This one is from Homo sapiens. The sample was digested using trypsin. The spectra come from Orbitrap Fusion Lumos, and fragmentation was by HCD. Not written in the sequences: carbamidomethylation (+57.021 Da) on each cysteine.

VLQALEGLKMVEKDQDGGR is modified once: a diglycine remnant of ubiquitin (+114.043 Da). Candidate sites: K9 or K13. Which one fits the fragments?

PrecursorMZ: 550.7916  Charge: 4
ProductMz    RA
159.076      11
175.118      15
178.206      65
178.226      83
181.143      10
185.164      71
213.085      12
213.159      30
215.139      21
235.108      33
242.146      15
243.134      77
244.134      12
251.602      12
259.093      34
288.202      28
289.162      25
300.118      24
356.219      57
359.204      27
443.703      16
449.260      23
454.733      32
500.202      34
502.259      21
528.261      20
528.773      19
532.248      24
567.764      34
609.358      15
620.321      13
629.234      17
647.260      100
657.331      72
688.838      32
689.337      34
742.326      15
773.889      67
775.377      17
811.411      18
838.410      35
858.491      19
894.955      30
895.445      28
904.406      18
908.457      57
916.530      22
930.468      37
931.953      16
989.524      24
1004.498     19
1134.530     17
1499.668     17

K9 bears the modification, and the peptide is VLQALEGLK[+114.0429]MVEKDQDGGR. Evidence: y10++ at 567.764, y8 at 904.406 and y10 at 1134.530. Fits K9. Does not fit K13.

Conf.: very strong, 99%
Interpreted peaks:
ion	m/z
y1	175.118
a2	185.164
b2	213.159
y3	289.162
y8-H2O++	443.703
y5	532.248
y10++	567.764
y11++	688.838
y11++ iso1	689.337
y13++	773.889
y7	775.377
y14++	838.410
y15++	894.955
y8	904.406
y16++	930.468
b18-H2O++	1004.498
y10	1134.530